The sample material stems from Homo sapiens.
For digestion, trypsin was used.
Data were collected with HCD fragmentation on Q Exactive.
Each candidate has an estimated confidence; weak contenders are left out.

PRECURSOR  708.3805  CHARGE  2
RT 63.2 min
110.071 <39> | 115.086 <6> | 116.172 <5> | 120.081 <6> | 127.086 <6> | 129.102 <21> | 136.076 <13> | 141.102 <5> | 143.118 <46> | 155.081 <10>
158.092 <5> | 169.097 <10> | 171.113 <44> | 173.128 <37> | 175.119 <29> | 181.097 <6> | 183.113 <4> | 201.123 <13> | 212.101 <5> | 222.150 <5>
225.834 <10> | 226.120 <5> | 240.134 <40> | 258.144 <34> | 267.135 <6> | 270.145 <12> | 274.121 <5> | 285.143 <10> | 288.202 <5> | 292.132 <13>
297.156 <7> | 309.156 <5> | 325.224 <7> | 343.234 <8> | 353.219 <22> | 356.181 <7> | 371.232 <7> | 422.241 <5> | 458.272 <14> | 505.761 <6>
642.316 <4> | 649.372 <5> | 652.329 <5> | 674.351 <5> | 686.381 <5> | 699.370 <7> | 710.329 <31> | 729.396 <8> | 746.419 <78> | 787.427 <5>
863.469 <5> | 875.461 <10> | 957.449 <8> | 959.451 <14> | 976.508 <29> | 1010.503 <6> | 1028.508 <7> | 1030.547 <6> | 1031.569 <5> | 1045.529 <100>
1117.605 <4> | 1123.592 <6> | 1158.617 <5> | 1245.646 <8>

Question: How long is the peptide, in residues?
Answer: 13 amino acid residues.

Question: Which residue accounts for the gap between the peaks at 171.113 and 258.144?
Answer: Spacing 87.031 -> serine (S), residue mass 87.032.

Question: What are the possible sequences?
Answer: AVSIS[-18.0106]TEPPTYLR - probable

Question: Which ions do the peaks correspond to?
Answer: 175.119 -> y1 | 288.202 -> y2 | 649.372 -> y5 | 746.419 -> y6 | 875.461 -> y7 | 976.508 -> y8 | 1045.529 -> y9 | 1158.617 -> y10 | 1245.646 -> y11 | 171.113 -> b2 | 258.144 -> b3 | 371.232 -> b4 | 158.092 -> y1-NH3 | 729.396 -> y6-NH3 | 1028.508 -> y9-NH3 | 240.134 -> b3-H2O | 353.219 -> b4-H2O | 422.241 -> b5-H2O | 652.329 -> b7-H2O | 143.118 -> a2 | 343.234 -> a4 | 699.370 -> precursor-H2O^2 | 173.128 -> int SI-CO | 183.113 -> int IS[-18.0106] | 201.123 -> int SI | 270.145 -> int SIS[-18.0106] | 136.076 -> imm Y

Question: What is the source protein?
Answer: SWI/SNF-related matrix-associated actin-dependent regulator of chromatin subfamily B member 1 (SMARCB1, Q12824), residues 109 to 121.

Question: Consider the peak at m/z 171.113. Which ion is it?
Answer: m/z 171.113: b2, the first 2 residues (AV), charge 1+.

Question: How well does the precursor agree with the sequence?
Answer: Compared with the calculated m/z (708.3801), the error amounts to +0.6 ppm.